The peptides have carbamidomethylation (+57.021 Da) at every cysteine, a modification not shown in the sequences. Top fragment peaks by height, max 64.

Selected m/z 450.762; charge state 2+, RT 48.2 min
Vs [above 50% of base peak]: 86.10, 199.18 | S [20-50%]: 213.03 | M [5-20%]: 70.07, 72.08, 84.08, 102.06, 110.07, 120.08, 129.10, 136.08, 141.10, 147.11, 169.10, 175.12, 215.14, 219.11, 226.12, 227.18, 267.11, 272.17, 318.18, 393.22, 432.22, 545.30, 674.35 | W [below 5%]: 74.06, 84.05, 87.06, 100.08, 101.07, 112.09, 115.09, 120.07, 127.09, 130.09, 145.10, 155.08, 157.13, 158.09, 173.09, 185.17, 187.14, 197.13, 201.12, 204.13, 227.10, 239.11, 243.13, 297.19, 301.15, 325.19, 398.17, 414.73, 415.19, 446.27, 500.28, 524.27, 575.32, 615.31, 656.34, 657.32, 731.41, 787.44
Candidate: LIELNNGK
Conf.: secure, 99%
PTMs: none
Calculated mass: 899.5076 Da
Cleavages seen: 6 of 7
Source protein: Innexin-12 (inx-12, O01634)
Species: Caenorhabditis elegans
Matched peaks:
mz,ion
86.10,L/I immonium
199.18,a2
674.35,y6
129.10,y1-18
84.08,K-17 immonium
227.18,b2
432.22,y4
545.30,y5
147.11,y1
318.18,y3
215.14,int IE-28
102.06,E immonium
130.09,y1-17
204.13,y2
656.34,y6-18
243.13,int IE
301.15,y3-17
84.05,E-18 immonium
657.32,y6-17
87.06,N immonium

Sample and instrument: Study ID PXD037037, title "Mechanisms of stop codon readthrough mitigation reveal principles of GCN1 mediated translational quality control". Organisms in this study: Caenorhabditis elegans and Homo sapiens. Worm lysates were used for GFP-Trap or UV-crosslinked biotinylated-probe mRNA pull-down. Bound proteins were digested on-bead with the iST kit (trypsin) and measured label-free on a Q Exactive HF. The protein sample was treated with trypsin for digestion. Mass spectrometer Q Exactive HF, fragmentation HCD.